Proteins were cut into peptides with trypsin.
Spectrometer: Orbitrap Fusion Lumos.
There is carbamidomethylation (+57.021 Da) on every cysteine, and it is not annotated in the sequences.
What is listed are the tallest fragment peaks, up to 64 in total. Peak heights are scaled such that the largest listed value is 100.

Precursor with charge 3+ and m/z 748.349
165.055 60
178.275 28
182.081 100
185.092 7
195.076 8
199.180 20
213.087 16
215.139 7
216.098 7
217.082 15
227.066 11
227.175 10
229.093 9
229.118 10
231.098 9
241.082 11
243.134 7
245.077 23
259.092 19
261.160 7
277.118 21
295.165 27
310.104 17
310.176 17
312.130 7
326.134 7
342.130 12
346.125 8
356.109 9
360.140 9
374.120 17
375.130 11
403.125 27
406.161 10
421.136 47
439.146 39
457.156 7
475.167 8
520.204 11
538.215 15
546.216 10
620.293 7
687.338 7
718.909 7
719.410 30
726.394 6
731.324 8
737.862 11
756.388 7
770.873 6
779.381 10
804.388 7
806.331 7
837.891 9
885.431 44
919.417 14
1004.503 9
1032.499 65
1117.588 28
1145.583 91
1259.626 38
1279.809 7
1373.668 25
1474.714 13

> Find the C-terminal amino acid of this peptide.
Tyrosine [Y].

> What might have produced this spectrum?
ILDEREEFINNTTDEELY
Posterior probability: 0.99

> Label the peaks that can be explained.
[(182.08, "y1"), (295.17, "y2"), (227.18, "b2"), (756.39, "b6"), (885.43, "b7"), (1032.50, "b8"), (1145.58, "b9"), (1259.63, "b10"), (1373.67, "b11"), (687.34, "b11^2"), (1474.71, "b12"), (737.86, "b12^2"), (779.38, "b13-H2O^2"), (199.18, "a2"), (1004.50, "a8"), (1117.59, "a9"), (346.13, "int TDE"), (356.11, "int DEE-H2O"), (374.12, "int DEE"), (406.16, "int EEF"), (475.17, "int TDEE")]

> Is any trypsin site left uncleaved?
Number missed: 1, directly after R5.

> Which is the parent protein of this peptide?
DNA replication licensing factor MCM4 (MCM4, P30665), residues 208 to 225.

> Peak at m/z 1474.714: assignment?
For m/z 1474.714, the assignment is b12: the first 12 residues (ILDEREEFINNT), charge 1+.